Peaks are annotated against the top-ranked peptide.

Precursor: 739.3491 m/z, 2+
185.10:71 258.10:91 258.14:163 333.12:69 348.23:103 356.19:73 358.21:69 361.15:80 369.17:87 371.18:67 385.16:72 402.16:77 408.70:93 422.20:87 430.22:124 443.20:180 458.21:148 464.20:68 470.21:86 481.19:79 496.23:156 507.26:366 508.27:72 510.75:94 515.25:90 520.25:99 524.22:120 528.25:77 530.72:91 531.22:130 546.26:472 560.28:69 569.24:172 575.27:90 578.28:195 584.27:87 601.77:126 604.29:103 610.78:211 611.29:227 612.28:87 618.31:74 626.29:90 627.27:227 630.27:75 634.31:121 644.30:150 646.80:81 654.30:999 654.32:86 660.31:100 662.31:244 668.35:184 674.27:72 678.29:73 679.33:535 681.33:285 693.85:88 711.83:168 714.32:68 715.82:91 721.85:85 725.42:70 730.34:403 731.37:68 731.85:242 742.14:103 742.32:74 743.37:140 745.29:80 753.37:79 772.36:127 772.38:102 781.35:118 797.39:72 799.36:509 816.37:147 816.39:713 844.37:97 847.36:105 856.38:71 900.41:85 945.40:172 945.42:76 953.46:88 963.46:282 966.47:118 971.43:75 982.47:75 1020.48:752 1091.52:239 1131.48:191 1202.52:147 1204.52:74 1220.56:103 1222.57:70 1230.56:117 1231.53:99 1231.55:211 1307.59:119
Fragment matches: [(258.10, "int EAG"), (258.14, "b3"), (333.12, "int TAC(cam)"), (369.17, "b4-H2O"), (408.70, "y7(2+)"), (443.20, "int GFHT"), (507.26, "y4"), (510.75, "y9(2+)"), (515.25, "b6"), (546.26, "y10(2+)"), (560.28, "y5-H2O"), (578.28, "y5"), (601.77, "y11-H2O(2+)"), (610.78, "y11(2+)"), (634.31, "a7"), (644.30, "b7-H2O"), (654.30, "y12(2+)"), (662.31, "b7"), (679.33, "y6"), (730.34, "prec-H2O(2+)"), (781.35, "b8-H2O"), (799.36, "b8"), (816.39, "y7"), (900.41, "b9"), (953.46, "b10-H2O"), (963.46, "y8"), (971.43, "b10"), (1020.48, "y9"), (1091.52, "y10"), (1131.48, "b11"), (1220.56, "y11"), (1230.56, "b12"), (1307.59, "y12")]
Call: GLSEAGFHTAC(cam)VTK - 0.99
PTMs: carbamidomethylation on C11
Elemental formula: C63H100N18O21S
Monoisotopic mass: 1476.7031 Da
Error: -13.2 ppm
Share of listed intensity explained: 53%
Cleavages seen: 11 of 13
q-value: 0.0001

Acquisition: Experimental condition: organism: Macaca fascicularis; material: sperm. Proteins were proteolysed with trypsin. Which instrument? timsTOF Pro.